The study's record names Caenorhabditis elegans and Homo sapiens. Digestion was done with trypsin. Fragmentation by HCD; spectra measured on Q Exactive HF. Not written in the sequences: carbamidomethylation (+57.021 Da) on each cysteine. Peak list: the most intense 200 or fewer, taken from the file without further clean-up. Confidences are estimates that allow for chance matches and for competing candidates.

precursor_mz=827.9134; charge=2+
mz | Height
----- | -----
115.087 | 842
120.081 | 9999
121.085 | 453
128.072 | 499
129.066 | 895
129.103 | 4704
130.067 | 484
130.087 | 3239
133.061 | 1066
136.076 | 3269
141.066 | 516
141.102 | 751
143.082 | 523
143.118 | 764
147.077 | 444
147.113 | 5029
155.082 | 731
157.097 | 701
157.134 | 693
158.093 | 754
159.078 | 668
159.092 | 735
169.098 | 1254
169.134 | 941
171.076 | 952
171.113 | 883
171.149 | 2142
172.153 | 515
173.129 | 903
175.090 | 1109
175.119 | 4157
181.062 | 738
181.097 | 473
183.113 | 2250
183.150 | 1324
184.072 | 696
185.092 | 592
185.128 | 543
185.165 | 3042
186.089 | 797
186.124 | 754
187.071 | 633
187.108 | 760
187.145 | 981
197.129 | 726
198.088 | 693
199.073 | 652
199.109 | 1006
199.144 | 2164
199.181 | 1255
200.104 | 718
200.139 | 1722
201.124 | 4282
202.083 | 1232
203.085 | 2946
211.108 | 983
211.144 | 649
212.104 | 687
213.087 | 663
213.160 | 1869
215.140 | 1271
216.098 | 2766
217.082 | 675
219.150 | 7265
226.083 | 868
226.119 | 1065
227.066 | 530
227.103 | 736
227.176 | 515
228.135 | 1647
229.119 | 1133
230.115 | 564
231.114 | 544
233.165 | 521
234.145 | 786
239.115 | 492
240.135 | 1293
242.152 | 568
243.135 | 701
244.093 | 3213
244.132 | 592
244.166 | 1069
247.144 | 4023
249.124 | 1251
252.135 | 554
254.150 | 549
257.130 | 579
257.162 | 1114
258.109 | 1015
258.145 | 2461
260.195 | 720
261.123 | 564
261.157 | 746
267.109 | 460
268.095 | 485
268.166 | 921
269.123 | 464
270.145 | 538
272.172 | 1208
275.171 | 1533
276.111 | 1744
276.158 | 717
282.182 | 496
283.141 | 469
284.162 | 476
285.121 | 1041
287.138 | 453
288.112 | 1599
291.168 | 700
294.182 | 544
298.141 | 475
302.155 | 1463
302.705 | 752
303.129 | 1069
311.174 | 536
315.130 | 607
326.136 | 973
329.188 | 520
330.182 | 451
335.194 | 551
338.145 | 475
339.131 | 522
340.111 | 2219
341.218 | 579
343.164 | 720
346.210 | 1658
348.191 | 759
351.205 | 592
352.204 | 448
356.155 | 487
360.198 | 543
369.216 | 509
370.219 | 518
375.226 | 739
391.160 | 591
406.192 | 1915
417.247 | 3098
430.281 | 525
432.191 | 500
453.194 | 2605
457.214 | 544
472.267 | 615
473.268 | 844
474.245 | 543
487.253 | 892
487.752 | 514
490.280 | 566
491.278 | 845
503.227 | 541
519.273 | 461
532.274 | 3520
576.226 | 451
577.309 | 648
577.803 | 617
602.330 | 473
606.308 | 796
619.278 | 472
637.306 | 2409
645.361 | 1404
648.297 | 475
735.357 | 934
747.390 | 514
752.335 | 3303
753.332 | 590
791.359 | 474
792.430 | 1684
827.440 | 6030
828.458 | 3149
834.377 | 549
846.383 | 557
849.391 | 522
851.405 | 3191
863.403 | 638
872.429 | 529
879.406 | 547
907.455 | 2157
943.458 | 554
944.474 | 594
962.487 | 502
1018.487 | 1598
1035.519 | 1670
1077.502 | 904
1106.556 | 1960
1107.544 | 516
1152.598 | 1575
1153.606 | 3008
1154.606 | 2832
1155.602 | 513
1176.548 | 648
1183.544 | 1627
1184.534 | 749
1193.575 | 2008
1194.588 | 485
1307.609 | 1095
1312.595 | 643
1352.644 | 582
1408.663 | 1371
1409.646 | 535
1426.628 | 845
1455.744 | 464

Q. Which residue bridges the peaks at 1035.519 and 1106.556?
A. The gap equals 71.037 and corresponds to alanine (A), which has a residue mass of 71.037.

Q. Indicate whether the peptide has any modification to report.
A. No modifications to list.

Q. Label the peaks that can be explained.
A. immonium F (120.081), immonium F M+1 (121.085), y1-H2O (129.103), y1-NH3 (130.087), y1 (147.113), a2 (219.150), b2 (247.144), y2-H2O (257.162), internal-DAA (258.109), y2-NH3 (258.145), internal-SAQ-H2O (269.123), y2 (275.171), internal-TNS-H2O (285.121), internal-SAQ (287.138), internal-TNS (303.129), internal-AQD (315.130), y3-NH3 (329.188), b3-H2O (330.182), y3 (346.210), b3 (348.191), internal-QDF (391.160), y4 (417.247), y5 (532.274), y6 (645.361), y7 (792.430), b8 (863.403), y8 (907.455), y9-NH3 (1018.487), y9 (1035.519), y10 (1106.556), y11-NH3 (1176.548), y11 (1193.575), y11 M+1 (1194.588), y12 (1307.609), y13 (1408.663)

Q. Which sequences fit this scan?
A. VFTNSAQDFIDAAQK, 0.99